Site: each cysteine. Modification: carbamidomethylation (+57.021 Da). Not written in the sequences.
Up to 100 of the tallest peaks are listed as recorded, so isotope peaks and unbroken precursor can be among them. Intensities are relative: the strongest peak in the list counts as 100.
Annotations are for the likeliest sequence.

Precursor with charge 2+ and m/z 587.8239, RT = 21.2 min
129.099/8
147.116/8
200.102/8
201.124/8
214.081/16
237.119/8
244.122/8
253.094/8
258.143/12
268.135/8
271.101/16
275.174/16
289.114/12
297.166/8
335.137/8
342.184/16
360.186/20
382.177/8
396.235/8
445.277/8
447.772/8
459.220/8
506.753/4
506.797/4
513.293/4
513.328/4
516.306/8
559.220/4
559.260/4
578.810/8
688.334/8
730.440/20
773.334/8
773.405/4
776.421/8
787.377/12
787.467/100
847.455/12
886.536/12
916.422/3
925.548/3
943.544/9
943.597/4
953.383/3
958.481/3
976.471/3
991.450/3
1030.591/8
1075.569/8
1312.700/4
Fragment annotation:
275.17,y2 +QK
445.28,y4 +AV
516.31,y5 +A
730.44,y7 +LT
787.47,y8 +G
886.54,y9 +V
943.54,y10 +G
1030.59,y11 +S
289.11,b4
258.14,y2-NH3
925.55,y10-H2O
506.80,y11-H2O 2+
214.08,b3-H2O
271.10,b4-H2O
578.81,p-H2O 2+
Putative peptide: GSSGVGLTAAVQK (confidence 0.99)
Monoisotopic mass: 1173.6354 Da
Intensity explained: 50%
Bond coverage: 8 of 12
From protein: DNA replication licensing factor MCM7 (LOC101499469, A0A1S2XTY2)
Protein positions: 405-417
Species: Cicer arietinum
Observed mass: 1173.633 Da
Order taken from the database: G1-S2, L7-T8, A10-V11, Q12-K13

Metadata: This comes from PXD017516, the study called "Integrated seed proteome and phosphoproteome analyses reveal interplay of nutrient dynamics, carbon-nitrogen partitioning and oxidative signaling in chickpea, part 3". The sample under study is from Cicer arietinum. Proteins were proteolysed with trypsin. The experiment used TripleTOF 6600 as its mass spectrometer.